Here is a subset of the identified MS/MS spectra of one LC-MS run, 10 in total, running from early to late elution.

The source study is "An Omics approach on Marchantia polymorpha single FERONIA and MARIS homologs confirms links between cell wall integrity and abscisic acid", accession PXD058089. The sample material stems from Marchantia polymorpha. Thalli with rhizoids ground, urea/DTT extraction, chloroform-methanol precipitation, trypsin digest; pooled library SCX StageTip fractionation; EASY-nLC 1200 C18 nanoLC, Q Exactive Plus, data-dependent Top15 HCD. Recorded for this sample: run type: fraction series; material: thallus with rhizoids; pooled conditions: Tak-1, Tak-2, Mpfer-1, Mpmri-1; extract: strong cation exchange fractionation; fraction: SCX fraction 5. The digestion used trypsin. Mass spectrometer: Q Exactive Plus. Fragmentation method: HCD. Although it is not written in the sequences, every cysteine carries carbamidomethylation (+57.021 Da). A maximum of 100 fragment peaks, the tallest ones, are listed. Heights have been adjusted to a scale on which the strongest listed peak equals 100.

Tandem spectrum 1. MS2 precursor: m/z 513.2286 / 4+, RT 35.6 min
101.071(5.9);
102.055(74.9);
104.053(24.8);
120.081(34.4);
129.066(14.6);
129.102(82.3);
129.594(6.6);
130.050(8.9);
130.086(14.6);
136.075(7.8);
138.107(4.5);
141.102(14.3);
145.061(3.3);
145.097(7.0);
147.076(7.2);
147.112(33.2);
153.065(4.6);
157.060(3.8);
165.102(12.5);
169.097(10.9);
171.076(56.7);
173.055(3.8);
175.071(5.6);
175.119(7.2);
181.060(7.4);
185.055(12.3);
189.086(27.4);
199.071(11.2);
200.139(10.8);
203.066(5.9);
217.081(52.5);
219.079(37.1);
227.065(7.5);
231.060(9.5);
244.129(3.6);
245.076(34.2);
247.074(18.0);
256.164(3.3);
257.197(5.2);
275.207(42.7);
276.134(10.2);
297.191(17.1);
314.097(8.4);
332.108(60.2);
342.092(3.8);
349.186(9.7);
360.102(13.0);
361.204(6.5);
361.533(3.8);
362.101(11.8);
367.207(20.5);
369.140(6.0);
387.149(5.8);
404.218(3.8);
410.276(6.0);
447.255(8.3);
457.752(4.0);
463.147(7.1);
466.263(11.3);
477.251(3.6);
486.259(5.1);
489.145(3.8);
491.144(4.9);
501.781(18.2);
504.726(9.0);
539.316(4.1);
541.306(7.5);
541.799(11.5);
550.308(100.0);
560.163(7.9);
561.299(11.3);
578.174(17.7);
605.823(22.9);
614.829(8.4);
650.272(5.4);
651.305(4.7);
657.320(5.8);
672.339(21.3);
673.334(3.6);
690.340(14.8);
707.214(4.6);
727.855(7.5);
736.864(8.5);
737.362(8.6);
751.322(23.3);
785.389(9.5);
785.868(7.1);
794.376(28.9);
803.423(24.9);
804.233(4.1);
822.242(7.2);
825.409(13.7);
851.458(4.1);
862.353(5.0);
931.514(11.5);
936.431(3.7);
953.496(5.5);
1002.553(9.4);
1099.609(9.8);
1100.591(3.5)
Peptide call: TDDMDEDEPAKLENGDKK
Assignment confidence: very high
Formula: C82H132N22O37S
Interpreted peaks:
m/z 102.06: immonium E
m/z 104.05: immonium M
m/z 129.10: y1-H2O
m/z 129.59: y2-NH3(2+)
m/z 130.09: y1-NH3
m/z 138.11: y2(2+)
m/z 141.10: internal PA-CO
m/z 145.06: internal GD-CO
m/z 147.11: y1
m/z 169.10: internal PA
m/z 173.06: internal GD
m/z 189.09: a2
m/z 199.07: b2-H2O
m/z 200.14: internal AK
m/z 203.07: internal DD-CO
m/z 217.08: b2
m/z 219.08: internal DM-CO
m/z 227.07: internal DE-H2O
m/z 231.06: internal DD
m/z 244.13: internal DK
m/z 245.08: internal DE
m/z 247.07: internal DM
m/z 257.20: y2-H2O
m/z 275.21: y2
m/z 297.19: internal PAK
m/z 314.10: b3-H2O
m/z 332.11: b3
m/z 342.09: internal DED-H2O
m/z 360.10: internal DED
m/z 362.10: internal DDM
m/z 367.21: y10(3+)
m/z 410.28: internal PAKL
m/z 447.26: y4
m/z 457.75: y8-NH3(2+)
m/z 463.15: b4
m/z 466.26: y8(2+)
m/z 489.15: internal DEDE
m/z 491.14: internal DMDE
m/z 501.78: y9(2+)
m/z 539.32: internal PAKLE
m/z 541.31: y10-H2O(2+)
m/z 541.80: y10-NH3(2+)
m/z 550.31: y10(2+)
m/z 560.16: b5-H2O
m/z 561.30: y5
m/z 578.17: b5
m/z 605.82: y11-H2O(2+)
m/z 614.83: y11(2+)
m/z 672.34: y12(2+)
m/z 690.34: y6
m/z 707.21: b6
m/z 727.86: y13-H2O(2+)
m/z 736.86: y13(2+)
m/z 737.36: y13(2+) iso1
m/z 785.87: y14-NH3(2+)
m/z 794.38: y14(2+)
m/z 803.42: y7
m/z 804.23: b7-H2O
m/z 822.24: b7
m/z 931.51: y8
m/z 1002.55: y9
m/z 1099.61: y10

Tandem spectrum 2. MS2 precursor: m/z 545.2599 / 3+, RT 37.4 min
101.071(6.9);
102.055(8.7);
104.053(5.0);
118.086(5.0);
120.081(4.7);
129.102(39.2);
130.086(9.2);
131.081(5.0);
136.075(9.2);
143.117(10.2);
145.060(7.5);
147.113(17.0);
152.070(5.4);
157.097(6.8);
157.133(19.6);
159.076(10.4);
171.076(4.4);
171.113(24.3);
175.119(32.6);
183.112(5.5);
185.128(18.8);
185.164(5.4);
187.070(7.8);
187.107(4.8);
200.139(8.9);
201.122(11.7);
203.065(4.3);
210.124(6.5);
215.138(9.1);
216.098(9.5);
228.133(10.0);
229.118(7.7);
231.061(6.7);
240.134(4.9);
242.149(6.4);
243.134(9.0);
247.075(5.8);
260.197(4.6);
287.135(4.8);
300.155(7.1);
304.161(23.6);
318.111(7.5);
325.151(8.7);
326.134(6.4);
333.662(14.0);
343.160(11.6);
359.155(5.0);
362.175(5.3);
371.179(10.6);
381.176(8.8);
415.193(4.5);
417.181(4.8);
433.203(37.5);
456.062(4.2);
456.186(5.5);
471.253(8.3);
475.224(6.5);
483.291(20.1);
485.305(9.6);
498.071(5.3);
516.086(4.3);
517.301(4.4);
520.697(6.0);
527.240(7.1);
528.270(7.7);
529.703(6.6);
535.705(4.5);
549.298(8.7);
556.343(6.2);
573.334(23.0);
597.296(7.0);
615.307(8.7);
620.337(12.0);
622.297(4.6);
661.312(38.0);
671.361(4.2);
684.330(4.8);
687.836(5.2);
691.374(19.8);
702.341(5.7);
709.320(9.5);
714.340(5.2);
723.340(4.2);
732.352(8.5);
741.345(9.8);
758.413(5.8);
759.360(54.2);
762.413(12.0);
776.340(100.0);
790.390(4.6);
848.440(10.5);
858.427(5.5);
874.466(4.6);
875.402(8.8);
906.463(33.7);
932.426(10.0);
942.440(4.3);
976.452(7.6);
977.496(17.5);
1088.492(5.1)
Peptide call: KQDVGSSGVDDLEER
Assignment confidence: very high
Formula: C65H108N20O29
Interpreted peaks:
m/z 101.07: immonium Q
m/z 102.06: immonium E
m/z 120.08: b2-H2O(2+)
m/z 175.12: y1
m/z 240.13: b2-NH3
m/z 287.14: y2-NH3
m/z 304.16: y2
m/z 343.16: b7-NH3(2+)
m/z 359.16: internal DVGS
m/z 371.18: b8-H2O(2+)
m/z 415.19: y3-H2O
m/z 433.20: y3
m/z 471.25: b4
m/z 528.27: b5
m/z 597.30: b6-H2O
m/z 615.31: b6
m/z 661.31: y5
m/z 684.33: b7-H2O
m/z 702.34: b7
m/z 741.35: b8-H2O
m/z 759.36: b8
m/z 776.34: y6
m/z 858.43: b9
m/z 875.40: y7
m/z 932.43: y8
m/z 1088.49: b11
Likely also present: IAGSAAATATTR, charge 2, m/z 545.80; its peaks: b2 185.13, b3 242.15, y5 549.30, y6 620.34, y7 691.37, y10 906.46, y11 977.50

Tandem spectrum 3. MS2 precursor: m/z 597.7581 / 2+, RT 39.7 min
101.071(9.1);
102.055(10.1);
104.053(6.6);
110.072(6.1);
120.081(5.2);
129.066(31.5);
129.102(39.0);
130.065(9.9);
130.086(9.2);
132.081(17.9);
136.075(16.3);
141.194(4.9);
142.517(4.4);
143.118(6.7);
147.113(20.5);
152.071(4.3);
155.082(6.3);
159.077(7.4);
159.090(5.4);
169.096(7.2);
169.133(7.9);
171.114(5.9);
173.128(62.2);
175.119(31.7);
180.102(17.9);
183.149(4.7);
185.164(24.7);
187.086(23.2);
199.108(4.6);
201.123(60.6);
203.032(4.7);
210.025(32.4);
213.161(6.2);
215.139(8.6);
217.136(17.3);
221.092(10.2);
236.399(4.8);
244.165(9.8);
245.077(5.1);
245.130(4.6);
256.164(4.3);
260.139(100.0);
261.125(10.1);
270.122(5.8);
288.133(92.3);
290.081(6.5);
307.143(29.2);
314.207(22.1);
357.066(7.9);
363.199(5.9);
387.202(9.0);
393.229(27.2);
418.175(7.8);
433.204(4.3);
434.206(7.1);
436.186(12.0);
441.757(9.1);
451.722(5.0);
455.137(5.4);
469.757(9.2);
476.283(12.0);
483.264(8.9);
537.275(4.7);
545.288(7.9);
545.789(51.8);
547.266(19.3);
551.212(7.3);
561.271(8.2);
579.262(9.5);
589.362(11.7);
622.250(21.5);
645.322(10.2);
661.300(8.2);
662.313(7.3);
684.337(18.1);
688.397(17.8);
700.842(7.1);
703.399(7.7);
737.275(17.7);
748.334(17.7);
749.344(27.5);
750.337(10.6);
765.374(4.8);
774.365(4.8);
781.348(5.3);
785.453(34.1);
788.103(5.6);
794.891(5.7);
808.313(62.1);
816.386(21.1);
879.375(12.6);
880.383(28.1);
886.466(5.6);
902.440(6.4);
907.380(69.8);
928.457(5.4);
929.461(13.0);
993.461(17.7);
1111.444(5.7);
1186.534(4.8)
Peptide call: TWVADADECK
Assignment confidence: very high
Formula: C50H75N13O19S
Interpreted peaks:
m/z 102.06: immonium E
m/z 129.10: y1-H2O
m/z 130.09: y1-NH3
m/z 147.11: y1
m/z 159.09: immonium W
m/z 260.14: a2
m/z 270.12: b2-H2O
m/z 288.13: b2
m/z 307.14: y2
m/z 387.20: b3
m/z 418.18: y3-H2O
m/z 436.19: y3
m/z 551.21: y4
m/z 622.25: y5
m/z 737.28: y6
m/z 808.31: y7
m/z 907.38: y8

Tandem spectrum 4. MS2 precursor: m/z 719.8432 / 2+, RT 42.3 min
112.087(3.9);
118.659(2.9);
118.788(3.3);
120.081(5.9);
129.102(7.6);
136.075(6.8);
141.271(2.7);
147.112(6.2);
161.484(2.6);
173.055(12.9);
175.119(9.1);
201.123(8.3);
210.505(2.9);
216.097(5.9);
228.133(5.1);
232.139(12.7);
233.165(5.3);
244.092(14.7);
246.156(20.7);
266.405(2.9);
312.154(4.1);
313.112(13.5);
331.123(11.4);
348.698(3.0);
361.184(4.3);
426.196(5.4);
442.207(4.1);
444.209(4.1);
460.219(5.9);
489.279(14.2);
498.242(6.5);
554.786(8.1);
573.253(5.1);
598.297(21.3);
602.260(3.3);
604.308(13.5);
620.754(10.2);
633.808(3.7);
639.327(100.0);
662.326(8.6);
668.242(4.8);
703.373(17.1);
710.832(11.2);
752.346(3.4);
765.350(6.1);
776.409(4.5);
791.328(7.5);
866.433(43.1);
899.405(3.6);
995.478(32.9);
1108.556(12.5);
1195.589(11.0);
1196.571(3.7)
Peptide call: DGASLEYVDKEGR
Assignment confidence: very high
Formula: C60H95N17O24
Interpreted peaks:
m/z 112.09: immonium R-NH3
m/z 136.08: immonium Y
m/z 173.06: b2
m/z 175.12: y1
m/z 201.12: internal SL
m/z 216.10: a3
m/z 232.14: y2
m/z 244.09: b3
m/z 313.11: b4-H2O
m/z 331.12: b4
m/z 361.18: y3
m/z 426.20: b5-H2O
m/z 444.21: b5
m/z 489.28: y4
m/z 498.24: y8(2+)
m/z 554.79: y9(2+)
m/z 573.25: b6
m/z 598.30: y10(2+)
m/z 604.31: y5
m/z 633.81: y11(2+)
m/z 662.33: y12(2+)
m/z 703.37: y6
m/z 710.83: parent-H2O(2+)
m/z 866.43: y7
m/z 995.48: y8
m/z 1108.56: y9
m/z 1195.59: y10

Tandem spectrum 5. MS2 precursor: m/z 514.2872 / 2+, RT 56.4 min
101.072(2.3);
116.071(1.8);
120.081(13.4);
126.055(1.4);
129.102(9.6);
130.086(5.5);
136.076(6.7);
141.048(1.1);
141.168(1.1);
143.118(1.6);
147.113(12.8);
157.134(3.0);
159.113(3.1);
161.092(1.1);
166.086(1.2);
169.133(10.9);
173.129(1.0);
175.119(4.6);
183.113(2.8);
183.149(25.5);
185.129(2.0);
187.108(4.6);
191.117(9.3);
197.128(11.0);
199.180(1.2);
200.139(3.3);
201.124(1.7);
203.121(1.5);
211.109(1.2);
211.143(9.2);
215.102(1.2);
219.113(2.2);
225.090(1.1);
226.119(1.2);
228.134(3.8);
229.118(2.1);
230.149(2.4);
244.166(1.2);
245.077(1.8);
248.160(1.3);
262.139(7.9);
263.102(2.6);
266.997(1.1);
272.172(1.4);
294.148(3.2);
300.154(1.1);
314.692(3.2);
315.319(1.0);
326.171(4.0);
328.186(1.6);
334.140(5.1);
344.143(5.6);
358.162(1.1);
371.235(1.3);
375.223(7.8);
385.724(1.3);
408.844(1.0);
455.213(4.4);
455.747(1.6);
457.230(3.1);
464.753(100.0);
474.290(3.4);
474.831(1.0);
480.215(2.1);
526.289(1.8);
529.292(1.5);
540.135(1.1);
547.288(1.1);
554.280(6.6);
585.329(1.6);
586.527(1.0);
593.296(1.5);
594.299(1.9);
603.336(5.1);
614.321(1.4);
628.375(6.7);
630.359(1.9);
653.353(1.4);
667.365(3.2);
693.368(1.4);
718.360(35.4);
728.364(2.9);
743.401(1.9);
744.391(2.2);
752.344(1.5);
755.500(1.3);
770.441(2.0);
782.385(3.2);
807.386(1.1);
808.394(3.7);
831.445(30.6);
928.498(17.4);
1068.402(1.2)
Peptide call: VPIDEVIDK
Assignment confidence: very high
Formula: C46H78N10O16
Interpreted peaks:
m/z 129.10: y1-H2O
m/z 130.09: y1-NH3
m/z 147.11: y1
m/z 169.13: a2
m/z 183.15: internal PI-CO
m/z 197.13: b2
m/z 201.12: internal ID-CO
m/z 211.14: internal PI
m/z 229.12: internal ID
m/z 245.08: internal DE
m/z 262.14: y2
m/z 326.17: internal PID
m/z 328.19: internal VID
m/z 344.14: internal DEV
m/z 358.16: internal IDE
m/z 375.22: y3
m/z 455.21: internal PIDE
m/z 455.75: y8-H2O(2+)
m/z 457.23: internal IDEV
m/z 464.75: y8(2+)
m/z 474.29: y4
m/z 526.29: a5
m/z 554.28: b5
m/z 585.33: y5-H2O
m/z 603.34: y5
m/z 653.35: b6
m/z 667.37: internal PIDEVI
m/z 718.36: y6
m/z 831.45: y7
m/z 928.50: y8

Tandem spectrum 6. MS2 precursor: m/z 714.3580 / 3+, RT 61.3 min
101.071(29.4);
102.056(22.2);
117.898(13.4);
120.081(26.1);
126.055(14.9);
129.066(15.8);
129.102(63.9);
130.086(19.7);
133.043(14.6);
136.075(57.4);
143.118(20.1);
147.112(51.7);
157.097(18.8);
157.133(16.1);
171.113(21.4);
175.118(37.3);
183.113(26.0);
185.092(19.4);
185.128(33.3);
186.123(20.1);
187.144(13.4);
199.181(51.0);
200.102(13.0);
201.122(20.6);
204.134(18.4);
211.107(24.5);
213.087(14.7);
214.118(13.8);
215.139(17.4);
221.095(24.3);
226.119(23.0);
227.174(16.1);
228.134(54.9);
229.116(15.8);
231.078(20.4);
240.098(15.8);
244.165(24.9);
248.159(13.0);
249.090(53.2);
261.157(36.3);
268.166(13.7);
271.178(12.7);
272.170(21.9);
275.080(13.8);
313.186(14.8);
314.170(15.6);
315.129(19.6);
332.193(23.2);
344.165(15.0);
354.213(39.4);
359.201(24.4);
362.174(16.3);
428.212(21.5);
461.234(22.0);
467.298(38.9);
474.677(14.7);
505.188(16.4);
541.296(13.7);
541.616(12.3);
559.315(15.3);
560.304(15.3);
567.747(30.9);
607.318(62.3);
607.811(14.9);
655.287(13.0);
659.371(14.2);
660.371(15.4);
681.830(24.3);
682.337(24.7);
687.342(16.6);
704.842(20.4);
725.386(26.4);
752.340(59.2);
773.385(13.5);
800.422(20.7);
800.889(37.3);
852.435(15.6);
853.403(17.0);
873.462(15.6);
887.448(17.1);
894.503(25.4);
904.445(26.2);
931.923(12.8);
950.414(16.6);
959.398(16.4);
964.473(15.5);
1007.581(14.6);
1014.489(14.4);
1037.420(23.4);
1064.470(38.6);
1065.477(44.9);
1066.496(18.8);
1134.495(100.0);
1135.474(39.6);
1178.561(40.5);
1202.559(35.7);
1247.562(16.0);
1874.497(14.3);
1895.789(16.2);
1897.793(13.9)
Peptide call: LGGAELPQKIPSSDDVENGSK
Assignment confidence: high
Formula: C90H149N25O35
Interpreted peaks:
m/z 101.07: immonium Q
m/z 102.06: immonium E
m/z 129.10: y1-H2O
m/z 130.09: y1-NH3
m/z 143.12: a2
m/z 147.11: y1
m/z 171.11: b2
m/z 228.13: b3
m/z 428.21: b5
m/z 541.30: b6
m/z 567.75: y11(2+)
m/z 800.89: y15(2+)
m/z 894.50: b9
m/z 950.41: y9
m/z 1007.58: b10
m/z 1014.49: y20(2+)
m/z 1037.42: y10
m/z 1134.50: y11
m/z 1247.56: y12
Likely also present: M(ox)TICNMVVEAGGK, charge 2, m/z 713.33; its peaks: y2 204.13, b2 249.09, y3 261.16, y4 332.19, b3 362.17, y5 461.23, y6 560.30, y7 659.37

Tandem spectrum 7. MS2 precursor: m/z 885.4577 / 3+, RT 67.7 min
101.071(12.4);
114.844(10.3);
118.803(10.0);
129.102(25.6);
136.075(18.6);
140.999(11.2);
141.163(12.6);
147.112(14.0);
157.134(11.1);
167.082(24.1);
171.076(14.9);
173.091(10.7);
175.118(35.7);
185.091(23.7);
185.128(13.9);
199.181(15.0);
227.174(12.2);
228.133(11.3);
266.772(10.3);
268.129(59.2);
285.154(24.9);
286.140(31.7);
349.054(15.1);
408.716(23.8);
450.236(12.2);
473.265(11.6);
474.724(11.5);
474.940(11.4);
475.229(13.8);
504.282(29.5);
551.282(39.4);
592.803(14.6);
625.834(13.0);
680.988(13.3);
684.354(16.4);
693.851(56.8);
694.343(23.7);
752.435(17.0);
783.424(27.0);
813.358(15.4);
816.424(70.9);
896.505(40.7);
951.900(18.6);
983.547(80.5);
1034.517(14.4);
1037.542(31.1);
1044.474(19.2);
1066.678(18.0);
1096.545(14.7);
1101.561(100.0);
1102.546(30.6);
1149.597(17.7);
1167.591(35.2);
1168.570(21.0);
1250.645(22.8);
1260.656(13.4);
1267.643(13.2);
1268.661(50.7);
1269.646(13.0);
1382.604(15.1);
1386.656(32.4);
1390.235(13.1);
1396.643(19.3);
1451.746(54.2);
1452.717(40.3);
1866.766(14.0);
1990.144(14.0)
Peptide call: KPVEETVLSPSTPSTPSTPGGTPLM(ox)K
Assignment confidence: high
Formula: C115H192N28O41S
Interpreted peaks:
m/z 129.10: y1-H2O
m/z 147.11: y1
m/z 268.13: internal PST-H2O
m/z 286.14: internal PST
m/z 408.72: y8(2+)
m/z 450.24: y9-H2O(2+)
m/z 504.28: y4
m/z 551.28: y11(2+)
m/z 592.80: y12-H2O(2+)
m/z 625.83: b12-H2O(2+)
m/z 684.35: b6
m/z 693.85: y14(2+)
m/z 783.42: b7
m/z 816.42: y8
m/z 896.51: b8
m/z 983.55: b9
m/z 1101.56: y11
m/z 1149.60: b11-H2O
m/z 1250.65: b12-H2O
m/z 1268.66: b12

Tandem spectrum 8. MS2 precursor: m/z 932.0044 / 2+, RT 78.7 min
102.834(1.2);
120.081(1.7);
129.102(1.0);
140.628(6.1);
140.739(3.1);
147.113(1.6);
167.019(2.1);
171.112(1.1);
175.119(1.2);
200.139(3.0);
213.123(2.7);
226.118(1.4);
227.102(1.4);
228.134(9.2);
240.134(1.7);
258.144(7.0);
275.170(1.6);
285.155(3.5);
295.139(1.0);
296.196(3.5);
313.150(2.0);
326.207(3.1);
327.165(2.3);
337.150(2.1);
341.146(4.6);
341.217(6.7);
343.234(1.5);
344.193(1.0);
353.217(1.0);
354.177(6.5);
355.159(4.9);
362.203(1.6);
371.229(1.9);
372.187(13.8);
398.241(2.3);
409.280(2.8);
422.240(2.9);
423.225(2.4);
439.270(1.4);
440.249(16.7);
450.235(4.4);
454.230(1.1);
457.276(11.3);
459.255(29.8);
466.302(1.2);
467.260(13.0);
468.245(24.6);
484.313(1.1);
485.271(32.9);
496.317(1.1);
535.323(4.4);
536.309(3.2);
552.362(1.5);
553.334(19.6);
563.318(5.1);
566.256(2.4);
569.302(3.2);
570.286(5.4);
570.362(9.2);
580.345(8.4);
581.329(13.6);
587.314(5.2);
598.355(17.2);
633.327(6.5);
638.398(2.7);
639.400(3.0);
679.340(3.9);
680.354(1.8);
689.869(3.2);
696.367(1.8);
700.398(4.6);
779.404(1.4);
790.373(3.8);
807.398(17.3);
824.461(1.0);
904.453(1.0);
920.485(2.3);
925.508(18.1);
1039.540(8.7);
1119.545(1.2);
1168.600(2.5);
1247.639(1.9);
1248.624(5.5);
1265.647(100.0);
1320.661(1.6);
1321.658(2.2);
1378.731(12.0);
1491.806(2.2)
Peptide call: SGLNLLPENPQLQPSQK
Assignment confidence: very high
Formula: C81H135N23O27
Interpreted peaks:
m/z 129.10: y1-H2O
m/z 147.11: y1
m/z 171.11: internal GL
m/z 200.14: internal LN-CO
m/z 226.12: internal PQ
m/z 227.10: internal PE
m/z 228.13: internal LN
m/z 240.13: b3-H2O
m/z 258.14: b3
m/z 275.17: y2
m/z 285.16: internal GLN
m/z 295.14: internal QPS-H2O
m/z 313.15: internal QPS
m/z 341.15: internal PEN
m/z 341.22: internal LNL
m/z 344.19: y3-H2O
m/z 354.18: b4-H2O
m/z 355.16: b4-NH3
m/z 362.20: y3
m/z 372.19: b4
m/z 398.24: internal GLNL
m/z 454.23: internal LPEN
m/z 457.28: a5
m/z 459.26: y4
m/z 467.26: b5-H2O
m/z 468.25: b5-NH3
m/z 485.27: b5
m/z 566.26: internal PENPQ
m/z 569.30: y5-H2O
m/z 570.29: y5-NH3
m/z 570.36: a6
m/z 580.35: b6-H2O
m/z 581.33: b6-NH3
m/z 587.31: y5
m/z 598.36: b6
m/z 633.33: y11(2+)
m/z 679.34: internal PENPQL
m/z 689.87: y12(2+)
m/z 700.40: y6
m/z 920.49: b9-H2O
m/z 925.51: y8
m/z 1168.60: y10
m/z 1247.64: y11-H2O
m/z 1248.62: y11-NH3
m/z 1265.65: y11
m/z 1378.73: y12
m/z 1491.81: y13

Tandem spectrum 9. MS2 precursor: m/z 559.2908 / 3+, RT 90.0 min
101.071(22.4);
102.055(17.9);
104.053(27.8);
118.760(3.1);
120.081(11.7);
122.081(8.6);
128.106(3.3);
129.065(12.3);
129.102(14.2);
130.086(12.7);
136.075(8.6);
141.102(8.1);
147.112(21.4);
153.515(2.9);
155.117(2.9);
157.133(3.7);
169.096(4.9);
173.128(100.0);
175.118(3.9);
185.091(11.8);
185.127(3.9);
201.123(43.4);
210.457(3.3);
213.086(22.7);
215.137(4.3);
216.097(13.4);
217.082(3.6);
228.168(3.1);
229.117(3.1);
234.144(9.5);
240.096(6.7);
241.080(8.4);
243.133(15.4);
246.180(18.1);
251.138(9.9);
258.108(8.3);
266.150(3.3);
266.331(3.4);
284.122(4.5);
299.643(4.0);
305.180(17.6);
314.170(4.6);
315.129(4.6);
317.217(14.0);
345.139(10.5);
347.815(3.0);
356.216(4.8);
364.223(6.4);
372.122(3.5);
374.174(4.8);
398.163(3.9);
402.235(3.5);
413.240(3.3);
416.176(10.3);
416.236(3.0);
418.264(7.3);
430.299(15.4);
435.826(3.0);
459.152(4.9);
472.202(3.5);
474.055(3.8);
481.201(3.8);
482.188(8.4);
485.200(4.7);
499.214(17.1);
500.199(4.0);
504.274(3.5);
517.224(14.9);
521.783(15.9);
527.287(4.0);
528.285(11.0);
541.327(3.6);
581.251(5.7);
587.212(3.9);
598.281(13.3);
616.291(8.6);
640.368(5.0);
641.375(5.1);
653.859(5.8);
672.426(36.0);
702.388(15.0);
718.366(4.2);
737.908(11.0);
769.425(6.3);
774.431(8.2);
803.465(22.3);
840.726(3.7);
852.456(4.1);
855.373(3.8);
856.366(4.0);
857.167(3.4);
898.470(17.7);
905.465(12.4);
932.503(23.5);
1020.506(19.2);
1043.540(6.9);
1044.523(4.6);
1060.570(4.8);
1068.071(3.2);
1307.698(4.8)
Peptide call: TNEATVQEMLELAVK
Assignment confidence: very high
Formula: C71H122N18O26S
Interpreted peaks:
m/z 101.07: immonium Q
m/z 102.06: immonium E
m/z 104.05: immonium M
m/z 129.10: y1-H2O
m/z 130.09: y1-NH3
m/z 147.11: y1
m/z 216.10: b2
m/z 228.17: y2-H2O
m/z 246.18: y2
m/z 314.17: internal ELA
m/z 315.13: internal NEA
m/z 317.22: y3
m/z 345.14: b3
m/z 356.22: internal LEL
m/z 374.17: internal EML
m/z 398.16: b4-H2O
m/z 402.24: y7(2+)
m/z 413.24: internal ELAV
m/z 416.18: b4
m/z 430.30: y4
m/z 499.21: b5-H2O
m/z 500.20: b5-NH3
m/z 517.22: b5
m/z 521.78: y9-H2O(2+)
m/z 541.33: y5-H2O
m/z 598.28: b6-H2O
m/z 616.29: b6
m/z 672.43: y6
m/z 803.47: y7
m/z 855.37: b8-H2O
m/z 856.37: b8-NH3
m/z 932.50: y8
m/z 1043.54: y9-NH3
m/z 1060.57: y9

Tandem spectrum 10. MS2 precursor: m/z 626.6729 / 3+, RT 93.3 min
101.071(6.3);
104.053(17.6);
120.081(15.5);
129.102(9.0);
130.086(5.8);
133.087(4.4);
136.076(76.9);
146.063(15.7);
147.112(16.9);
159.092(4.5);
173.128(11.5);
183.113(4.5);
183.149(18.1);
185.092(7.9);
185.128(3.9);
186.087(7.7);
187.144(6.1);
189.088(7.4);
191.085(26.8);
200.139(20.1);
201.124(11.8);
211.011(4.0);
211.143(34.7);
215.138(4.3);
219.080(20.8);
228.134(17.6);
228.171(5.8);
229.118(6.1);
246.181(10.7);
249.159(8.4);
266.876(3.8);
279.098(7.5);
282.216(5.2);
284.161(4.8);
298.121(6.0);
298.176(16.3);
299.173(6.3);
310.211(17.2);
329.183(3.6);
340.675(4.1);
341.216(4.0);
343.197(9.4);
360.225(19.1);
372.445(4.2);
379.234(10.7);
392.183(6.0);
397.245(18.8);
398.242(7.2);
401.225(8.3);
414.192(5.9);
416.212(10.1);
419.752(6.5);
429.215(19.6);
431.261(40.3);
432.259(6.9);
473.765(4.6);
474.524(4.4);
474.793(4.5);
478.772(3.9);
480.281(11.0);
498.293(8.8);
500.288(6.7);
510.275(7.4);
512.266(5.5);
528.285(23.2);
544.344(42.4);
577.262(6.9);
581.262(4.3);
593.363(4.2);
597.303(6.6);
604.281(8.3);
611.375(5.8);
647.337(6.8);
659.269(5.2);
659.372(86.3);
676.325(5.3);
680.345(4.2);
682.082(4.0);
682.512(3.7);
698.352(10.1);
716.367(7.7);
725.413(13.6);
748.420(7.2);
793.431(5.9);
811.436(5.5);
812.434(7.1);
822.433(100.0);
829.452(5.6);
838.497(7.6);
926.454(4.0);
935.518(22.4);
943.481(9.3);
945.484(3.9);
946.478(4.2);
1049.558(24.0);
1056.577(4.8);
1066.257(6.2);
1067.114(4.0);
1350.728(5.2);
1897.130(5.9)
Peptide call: MSPLVSTLNLYDIANVK
Assignment confidence: very high
Formula: C84H140N20O26S
Interpreted peaks:
m/z 104.05: immonium M
m/z 129.10: y1-H2O
m/z 130.09: y1-NH3
m/z 136.08: immonium Y
m/z 147.11: y1
m/z 183.15: internal PL-CO
m/z 185.09: internal SP
m/z 185.13: internal IA
m/z 186.09: internal AN
m/z 187.14: internal TL-CO
m/z 189.09: internal ST
m/z 191.09: a2
m/z 200.14: internal LN-CO
m/z 201.12: internal DI-CO
m/z 211.14: internal PL
m/z 215.14: internal TL
m/z 219.08: b2
m/z 228.13: internal LN
m/z 228.17: y2-H2O
m/z 229.12: internal DI
m/z 246.18: y2
m/z 279.10: internal YD
m/z 298.12: b3-H2O
m/z 298.18: internal SPL
m/z 299.17: internal IAN
m/z 310.21: internal PLV
m/z 329.18: internal TLN
m/z 341.22: internal LNL
m/z 343.20: y3-NH3
m/z 360.23: y3
m/z 392.18: internal LYD
m/z 397.25: internal SPLV
m/z 398.24: internal IANV
m/z 416.21: internal STLN
m/z 429.22: b4
m/z 431.26: y4
m/z 498.29: internal PLVST
m/z 500.29: a5
m/z 510.28: b5-H2O
m/z 528.29: b5
m/z 544.34: y5
m/z 597.30: b6-H2O
m/z 611.38: internal PLVSTL
m/z 659.37: y6
m/z 698.35: b7-H2O
m/z 716.37: b7
m/z 811.44: b8-H2O
m/z 822.43: y7
m/z 829.45: b8
m/z 935.52: y8
m/z 1049.56: y9
m/z 1056.58: b10
m/z 1350.73: y12